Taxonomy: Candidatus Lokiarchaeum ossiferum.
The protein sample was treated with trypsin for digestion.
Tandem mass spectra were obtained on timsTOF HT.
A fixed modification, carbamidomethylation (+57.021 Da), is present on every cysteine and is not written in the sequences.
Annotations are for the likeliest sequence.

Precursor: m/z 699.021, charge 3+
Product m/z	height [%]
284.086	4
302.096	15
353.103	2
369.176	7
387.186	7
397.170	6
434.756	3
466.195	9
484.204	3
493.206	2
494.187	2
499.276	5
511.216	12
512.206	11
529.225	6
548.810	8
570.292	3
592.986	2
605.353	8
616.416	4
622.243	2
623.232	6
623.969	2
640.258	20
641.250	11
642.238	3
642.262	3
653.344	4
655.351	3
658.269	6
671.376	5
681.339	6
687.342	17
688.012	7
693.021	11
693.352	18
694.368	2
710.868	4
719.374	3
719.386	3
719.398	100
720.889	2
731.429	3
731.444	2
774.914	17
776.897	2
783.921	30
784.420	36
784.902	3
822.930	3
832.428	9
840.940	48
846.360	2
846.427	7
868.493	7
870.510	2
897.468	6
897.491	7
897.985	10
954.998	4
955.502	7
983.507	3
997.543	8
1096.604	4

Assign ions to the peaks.
616.416 is y5 | 731.444 is y6 | 868.493 is y7 | 434.756 is y7^2 | 997.543 is y8 | 499.276 is y8^2 | 1096.604 is y9 | 548.810 is y9^2 | 605.353 is y10^2 | 719.398 is y12^2 | 783.921 is y13^2 | 840.940 is y14^2 | 897.491 is y15^2 | 954.998 is y16^2 | 983.507 is y17^2 | 302.096 is b3 | 529.225 is b5 | 658.269 is b6 | 774.914 is y13-H2O^2 | 832.428 is y14-NH3^2 | 284.086 is b3-H2O | 397.170 is b4-H2O | 511.216 is b5-H2O | 640.258 is b6-H2O | 693.021 is parent-H2O^3 | 693.352 is parent-NH3^3 | 570.292 is int(PMLVE) | 784.420 is y13^2+i | 897.985 is y15^2+i | 955.502 is y16^2+i

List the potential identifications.
#1 EGDLNEPMLVEHDLSIRK (very strong)

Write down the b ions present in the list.
b3, b5 and b6.

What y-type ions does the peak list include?
y5, y6, y7, y8, y9, y10, y12, y13, y14, y15, y16 and y17.

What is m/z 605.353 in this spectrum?
At m/z 605.353: y10^2, corresponding to the last 10 residues (LVEHDLSIRK), charge 2+.

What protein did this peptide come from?
3-ketoacyl-CoA thiolase (NEF87_001314, A0ABY6HRC0), residues 224 to 241.